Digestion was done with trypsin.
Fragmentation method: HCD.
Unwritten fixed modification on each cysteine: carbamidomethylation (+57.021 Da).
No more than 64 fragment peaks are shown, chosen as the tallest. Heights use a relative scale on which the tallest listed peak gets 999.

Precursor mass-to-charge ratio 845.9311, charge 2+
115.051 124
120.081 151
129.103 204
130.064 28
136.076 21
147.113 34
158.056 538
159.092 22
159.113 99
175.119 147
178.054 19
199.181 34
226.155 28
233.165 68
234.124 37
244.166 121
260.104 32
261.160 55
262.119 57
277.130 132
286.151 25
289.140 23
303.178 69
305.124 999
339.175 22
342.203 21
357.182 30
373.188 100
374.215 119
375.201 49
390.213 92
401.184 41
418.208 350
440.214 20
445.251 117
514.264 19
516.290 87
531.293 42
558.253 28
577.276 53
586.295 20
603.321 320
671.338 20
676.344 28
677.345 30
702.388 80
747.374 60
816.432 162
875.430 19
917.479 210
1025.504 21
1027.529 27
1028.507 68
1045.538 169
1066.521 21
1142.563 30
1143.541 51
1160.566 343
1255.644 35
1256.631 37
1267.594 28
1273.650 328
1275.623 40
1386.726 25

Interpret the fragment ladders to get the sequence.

Precursor: m/z 845.9311; charge: 2+; neutral mass: 1689.848 Da.

y series (read from the C-terminus; start 19.018, water plus a proton):
y1 175.119: +156.101 = R
y2 303.178: +128.059 = Q
y3 374.215: +71.037 = A
y4 445.251: +71.036 = A
y5 516.290: +71.039 = A
y6 603.321: +87.031 = S
y7 702.388: +99.067 = V
y8 816.432: +114.044 = N
y9 917.479: +101.047 = T
y10 1045.538: +128.059 = Q
y11 1160.566: +115.028 = D
y12 1273.650: +113.084 = L/I
y13 1386.726: +113.076 = L/I
Final y -> MH+: 304.13 = unidentified residues

Series: b; read from: N-terminus; start: a proton (1.007):
b1 158.056: +157.049 = N with the terminal +43.01
b2 305.124: +147.068 = F
b3 418.208: +113.084 = L/I
b4 531.293: +113.085 = L/I
b 875.430: +344.137 = unidentified residues

The matching peptide is (carb)-NFILDQTNVSAAAQR; 1689.843 Da is its calculated mass. Caveat: nothing in these steps tells L from I.

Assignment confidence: firm
Marked peaks: {"b2": 305.124, "b1": 158.056, "b3": 418.208, "y11": 1160.566, "y12": 1273.650, "y6": 603.321, "y9": 917.479, "y10": 1045.538, "y8": 816.432, "immonium F": 120.081, "y1": 175.119, "a2": 277.130, "y3": 374.215, "y4": 445.251, "a3": 390.213, "y5": 516.290, "y7": 702.388, "y2": 303.178, "internal FI-28": 233.165, "y10-17": 1028.507, "internal FI": 261.160, "y11-17": 1143.541, "b4": 531.293, "b3-17": 401.184, "y12-17": 1256.631, "y12-18": 1255.644, "y11-18": 1142.563, "y10-18": 1027.529, "y13": 1386.726, "y2-17": 286.151, "internal ILD": 342.203, "y6-17": 586.295, "b7": 875.430, "b4-17": 514.264}